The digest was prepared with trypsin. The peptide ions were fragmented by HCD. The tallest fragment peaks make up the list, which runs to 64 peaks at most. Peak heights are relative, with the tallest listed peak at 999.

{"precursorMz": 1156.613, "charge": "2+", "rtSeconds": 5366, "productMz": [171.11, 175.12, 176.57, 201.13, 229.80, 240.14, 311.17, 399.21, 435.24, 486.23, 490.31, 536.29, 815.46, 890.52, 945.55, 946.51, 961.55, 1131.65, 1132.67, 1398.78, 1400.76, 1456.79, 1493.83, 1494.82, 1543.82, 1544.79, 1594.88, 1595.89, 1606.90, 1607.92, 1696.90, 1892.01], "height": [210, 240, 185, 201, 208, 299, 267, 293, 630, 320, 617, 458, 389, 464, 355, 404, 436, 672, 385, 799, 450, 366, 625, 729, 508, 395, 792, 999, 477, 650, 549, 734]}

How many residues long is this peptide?
Its length is 21 residues.

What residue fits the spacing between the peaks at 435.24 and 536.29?
A gap of 101.05 fits threonine (T), residue mass 101.05.

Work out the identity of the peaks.
175.12	y1+
201.13	b2+
240.14	b3-H2O+
399.21	internal PGML
435.24	y3+
536.29	y4+
890.52	y7+
946.51	y17++
961.55	y8+
1131.65	y10+
1493.83	y13+
1606.90	y14+
1892.01	y17+

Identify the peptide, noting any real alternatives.
ISGYPGMLNTFGIAQLLTPYR
Certainty: 99%
Lower-ranked matches: -

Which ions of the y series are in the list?
y1, y3, y4, y7, y8, y10, y13, y14 and y17.

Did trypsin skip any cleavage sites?
There are none.

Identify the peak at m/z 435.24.
The signal at m/z 435.24 corresponds to y3+, namely the last 3 residues (PYR), charge 1+.

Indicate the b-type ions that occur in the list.
b2.